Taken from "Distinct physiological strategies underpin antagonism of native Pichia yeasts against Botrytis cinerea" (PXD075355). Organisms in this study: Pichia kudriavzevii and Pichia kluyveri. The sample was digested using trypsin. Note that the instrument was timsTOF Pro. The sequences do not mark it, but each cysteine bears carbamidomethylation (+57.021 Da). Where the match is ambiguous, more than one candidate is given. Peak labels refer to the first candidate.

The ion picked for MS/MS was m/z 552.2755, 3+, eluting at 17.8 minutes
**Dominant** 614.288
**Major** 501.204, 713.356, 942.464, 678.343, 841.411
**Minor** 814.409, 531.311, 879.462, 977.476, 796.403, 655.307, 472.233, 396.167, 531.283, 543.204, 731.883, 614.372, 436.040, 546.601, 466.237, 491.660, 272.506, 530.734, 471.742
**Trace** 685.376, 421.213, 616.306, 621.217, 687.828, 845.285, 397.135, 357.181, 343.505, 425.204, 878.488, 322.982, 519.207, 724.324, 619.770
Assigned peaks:
357.181  b(6)++
421.213  y(7)++
471.742  y(8)++
501.204  b(4)
531.311  y(5)
546.601  precursor-NH3+++
614.288  b(5)
678.343  y(6)
713.356  b(6)
796.403  b(7)-H2O
814.409  b(7)
841.411  y(7)
942.464  y(8)
977.476  b(8)
ID: DRNDLVTYM[Oxidation]LEAAK (confidence 85%)
PTMs: oxidation on M9
Molecular formula: C70H115N19O25S
Calculated monoisotopic mass: 1653.8032 Da
Share of listed intensity explained: 71%
Backbone bonds with an ion: 6 of 13
Source protein: Cytochrome c isoform 1 (DAPK24_009070, A0AAV5QZW3)
Position in protein: 97-110
Observed mass: 1653.805 Da
Residues whose order the peaks leave open: D1-D4, L10-K14